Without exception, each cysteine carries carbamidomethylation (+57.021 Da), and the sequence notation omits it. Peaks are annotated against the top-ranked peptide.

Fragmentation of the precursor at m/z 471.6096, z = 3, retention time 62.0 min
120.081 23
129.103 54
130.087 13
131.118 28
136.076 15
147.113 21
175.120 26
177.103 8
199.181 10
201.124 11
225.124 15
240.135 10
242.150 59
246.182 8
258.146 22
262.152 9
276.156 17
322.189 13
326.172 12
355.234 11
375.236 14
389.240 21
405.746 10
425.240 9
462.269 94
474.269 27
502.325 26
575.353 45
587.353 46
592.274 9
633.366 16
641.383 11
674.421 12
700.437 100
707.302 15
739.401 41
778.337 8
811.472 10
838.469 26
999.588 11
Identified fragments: {"y1 +R": 175.120, "y2 +S": 262.152, "y3 +L": 375.236, "y4 +S": 462.269, "y5 +I": 575.353, "y6 +V": 674.421, "y9 +PVE": 999.588, "b7": 739.401, "b8 +V": 838.469, "a2": 129.103, "a3": 258.146, "PVE internal": 326.172, "PVEV internal": 425.240}
Sequence: VGEKPVEVISLSR
Confidence: 0.99
Modifications: none
Molecular formula: C62H109N17O20
Error: +2.5 ppm
Explained intensity: 40%
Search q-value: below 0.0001
Measured neutral mass: 1411.807 Da
Stretches of unproven order: V1-K4, P5-E7

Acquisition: The sample under study is from Homo sapiens. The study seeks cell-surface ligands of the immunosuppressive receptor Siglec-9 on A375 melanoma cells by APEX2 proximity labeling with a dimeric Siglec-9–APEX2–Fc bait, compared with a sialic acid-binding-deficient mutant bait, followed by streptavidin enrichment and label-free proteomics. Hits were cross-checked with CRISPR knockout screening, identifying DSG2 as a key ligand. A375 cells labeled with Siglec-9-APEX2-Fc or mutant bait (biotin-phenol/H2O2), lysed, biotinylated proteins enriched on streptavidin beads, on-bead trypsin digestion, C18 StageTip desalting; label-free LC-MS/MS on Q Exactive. The digesting enzyme was trypsin. The fragmentation method was HCD, and the measurements were made on Q Exactive.